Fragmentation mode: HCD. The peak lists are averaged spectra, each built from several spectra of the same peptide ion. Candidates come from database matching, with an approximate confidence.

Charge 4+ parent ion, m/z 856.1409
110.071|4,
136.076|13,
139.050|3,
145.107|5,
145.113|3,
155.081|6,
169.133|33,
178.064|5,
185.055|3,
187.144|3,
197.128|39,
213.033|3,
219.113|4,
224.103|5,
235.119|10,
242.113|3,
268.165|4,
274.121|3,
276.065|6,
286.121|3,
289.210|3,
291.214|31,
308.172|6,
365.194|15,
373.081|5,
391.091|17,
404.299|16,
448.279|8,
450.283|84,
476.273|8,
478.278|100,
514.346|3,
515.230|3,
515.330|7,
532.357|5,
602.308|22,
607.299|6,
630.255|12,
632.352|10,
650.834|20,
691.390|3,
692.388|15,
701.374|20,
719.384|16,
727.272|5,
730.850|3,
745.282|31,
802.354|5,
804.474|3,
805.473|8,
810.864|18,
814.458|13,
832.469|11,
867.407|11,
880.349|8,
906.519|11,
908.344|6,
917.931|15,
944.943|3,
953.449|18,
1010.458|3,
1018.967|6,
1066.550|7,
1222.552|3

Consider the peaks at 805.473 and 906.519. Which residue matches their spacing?
A gap of 101.046 fits threonine (T), residue mass 101.048.

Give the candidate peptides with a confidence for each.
{"(+144.10)-YGIPGSIC(+57.02)DDYMATLC(+57.02)C(+57.02)PHC(+57.02)TLC(+57.02)QIK(+144.10)": "99%"}

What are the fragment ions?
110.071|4 imm H,
136.076|13 imm Y,
139.050|3 ?,
145.107|5 intact tag,
145.113|3 ?,
155.081|6 int. PG,
169.133|33 ?,
178.064|5 ?,
185.055|3 ?,
187.144|3 ?,
197.128|39 ?,
213.033|3 ?,
219.113|4 ?,
224.103|5 int. PGS-H2O,
235.119|10 int. PH,
242.113|3 int. PGS,
268.165|4 int. GIP,
274.121|3 int. IC(+57.02),
276.065|6 int. C(+57.02)D,
286.121|3 ?,
289.210|3 ?,
291.214|31 y1+,
308.172|6 b1+,
365.194|15 b2+,
373.081|5 ?,
391.091|17 int. C(+57.02)DD,
404.299|16 y2+,
448.279|8 ?,
450.283|84 a3+,
476.273|8 ?,
478.278|100 b3+,
514.346|3 y3-H2O+,
515.230|3 int. PGSIC(+57.02),
515.330|7 y3-NH3+,
532.357|5 y3+,
602.308|22 y8++,
607.299|6 ?,
630.255|12 int. PGSIC(+57.02)D,
632.352|10 b5+,
650.834|20 y9++,
691.390|3 a6+,
692.388|15 y4+,
701.374|20 b6-H2O+,
719.384|16 b6+,
727.272|5 ?,
730.850|3 y10++,
745.282|31 ?,
802.354|5 y11-NH3++,
804.474|3 a7+,
805.473|8 y5+,
810.864|18 y11++,
814.458|13 b7-H2O+,
832.469|11 b7+,
867.407|11 y12++,
880.349|8 ?,
906.519|11 y6+,
908.344|6 ?,
917.931|15 y13++,
944.943|3 y14-NH3++,
953.449|18 y14++,
1010.458|3 y15-NH3++,
1018.967|6 y15++,
1066.550|7 y7+,
1222.552|3 b10+

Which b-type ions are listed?
b1, b2, b3, b5, b6, b7 and b10.

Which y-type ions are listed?
y1, y2, y3, y4, y5, y6, y7, y8, y9, y10, y11, y12, y13, y14 and y15.

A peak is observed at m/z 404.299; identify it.
m/z: 404.299 | Ion: y2+ | Description: the last 2 residues (IK), charge 1+